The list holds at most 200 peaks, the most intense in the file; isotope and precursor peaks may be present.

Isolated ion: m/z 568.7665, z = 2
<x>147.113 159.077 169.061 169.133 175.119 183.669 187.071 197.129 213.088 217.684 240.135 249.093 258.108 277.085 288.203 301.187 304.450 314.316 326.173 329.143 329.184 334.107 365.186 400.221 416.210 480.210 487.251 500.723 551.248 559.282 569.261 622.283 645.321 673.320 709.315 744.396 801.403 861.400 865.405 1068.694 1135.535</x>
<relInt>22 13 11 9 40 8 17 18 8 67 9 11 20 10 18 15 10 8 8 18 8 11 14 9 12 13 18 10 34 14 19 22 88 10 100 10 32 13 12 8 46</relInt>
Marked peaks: 147.113 y1, 365.186 y3, 480.210 y4, 551.248 y5, 622.283 y6, 709.315 y7, 865.405 y9, 329.143 b4, 301.187 y3-CH4SO, 416.210 y4-CH4SO, 487.251 y5-CH4SO, 645.321 y7-CH4SO, 801.403 y9-CH4SO, 258.108 int(AEG), 334.107 int(ADM[+15.9949])
Potential peptides:
1) AAEGVSAADM[+15.9949]AK [secure, 99%]
Modifications: oxidation on M10 | Error: +0.4 ppm | Explained intensity: 51% | Bond coverage: 8 of 11 | From protein: RNA-binding protein 28 (RBM28, Q9NW13) | Position in protein: 454-465 | Precursor neutral mass: 1135.518 Da | Stretches of unproven order: A1-E3, M10-A11

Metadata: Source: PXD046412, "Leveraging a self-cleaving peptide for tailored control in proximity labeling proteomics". organism=Homo sapiens. Conditions of this sample: material: cells; extract: streptavidin pull-down of biotinylated proteins. Peptides were produced with trypsin as the protease. The spectra were recorded on Q Exactive HF. The peak lists were processed by MaxQuant, which moves fragments of known charge to their 1+ m/z.